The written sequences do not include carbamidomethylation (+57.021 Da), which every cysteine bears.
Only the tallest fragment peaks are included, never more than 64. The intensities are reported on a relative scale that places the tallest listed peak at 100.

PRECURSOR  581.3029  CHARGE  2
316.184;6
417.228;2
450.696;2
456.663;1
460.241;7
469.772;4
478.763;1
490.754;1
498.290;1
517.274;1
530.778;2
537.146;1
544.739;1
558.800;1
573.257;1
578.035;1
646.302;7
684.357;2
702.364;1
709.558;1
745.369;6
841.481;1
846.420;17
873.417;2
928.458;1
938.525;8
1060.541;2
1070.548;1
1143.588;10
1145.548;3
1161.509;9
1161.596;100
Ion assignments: 1161.596: precursor+, 846.420: y8+, 460.241: y4+, 646.302: y6+, 745.369: y7+, 316.184: b2+, 530.778: y9++, 417.228: b3+, 684.357: b6-H2O+, 1060.541: y9+, 498.290: b4-H2O+, 928.458: b8+, 702.364: b6+
Call: TK(hib)TVGEPESK
Certainty: 0.90
Also possible: none found
Modified residues: hydroxyisobutyrylation on K2
Elemental formula: C49H84N12O20
Calculated monoisotopic mass: 1160.5925 Da
Error: -1.1 ppm
Matched intensity: 75%
Backbone bonds with an ion: 6 of 9

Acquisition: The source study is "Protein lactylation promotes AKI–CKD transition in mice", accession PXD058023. Sample: Mus musculus. Experimental condition: material: kidney. Proteins were proteolysed with trypsin. Instrument = timsTOF Pro. Where isotope peaks gave a fragment's charge, it was converted to its singly charged m/z.